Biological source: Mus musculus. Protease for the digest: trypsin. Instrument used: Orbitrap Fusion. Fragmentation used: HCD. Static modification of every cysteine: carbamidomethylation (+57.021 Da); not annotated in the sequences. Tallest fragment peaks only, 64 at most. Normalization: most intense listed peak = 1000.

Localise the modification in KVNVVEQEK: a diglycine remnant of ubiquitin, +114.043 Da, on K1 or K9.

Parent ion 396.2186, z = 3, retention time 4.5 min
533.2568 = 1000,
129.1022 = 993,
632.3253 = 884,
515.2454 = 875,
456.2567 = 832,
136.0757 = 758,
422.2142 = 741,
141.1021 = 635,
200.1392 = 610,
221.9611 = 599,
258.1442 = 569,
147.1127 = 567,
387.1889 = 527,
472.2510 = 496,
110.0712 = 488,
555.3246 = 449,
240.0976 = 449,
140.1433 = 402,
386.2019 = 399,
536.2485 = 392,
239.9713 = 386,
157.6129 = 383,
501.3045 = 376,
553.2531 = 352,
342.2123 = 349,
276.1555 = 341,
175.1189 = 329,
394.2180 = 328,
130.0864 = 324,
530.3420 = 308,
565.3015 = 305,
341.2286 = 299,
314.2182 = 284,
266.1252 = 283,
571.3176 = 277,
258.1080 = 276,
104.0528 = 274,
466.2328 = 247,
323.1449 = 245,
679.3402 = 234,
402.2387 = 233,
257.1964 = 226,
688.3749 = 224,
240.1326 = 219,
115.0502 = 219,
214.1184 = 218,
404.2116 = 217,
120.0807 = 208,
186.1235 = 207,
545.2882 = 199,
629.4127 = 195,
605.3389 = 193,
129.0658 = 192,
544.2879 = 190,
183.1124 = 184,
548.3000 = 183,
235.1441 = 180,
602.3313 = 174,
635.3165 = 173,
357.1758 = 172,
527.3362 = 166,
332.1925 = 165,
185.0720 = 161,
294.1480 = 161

A modification at K1 accounts for b3 at 456.2567, y4 at 533.2568 and y5 at 632.3253, whereas one at K9 does not. Modification site K1, peptide K[+114.0429]VNVVEQEK.

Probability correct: 99%
Matched peaks:
129.10	y1-H2O
130.09	y1-NH3
147.11	y1
258.14	y2-H2O
276.16	y2
314.22	a2
342.21	b2
357.18	int VEQ
386.20	y3-H2O
387.19	y3-NH3
404.21	y3
456.26	b3
515.25	y4-H2O
533.26	y4
555.32	b4
632.33	y5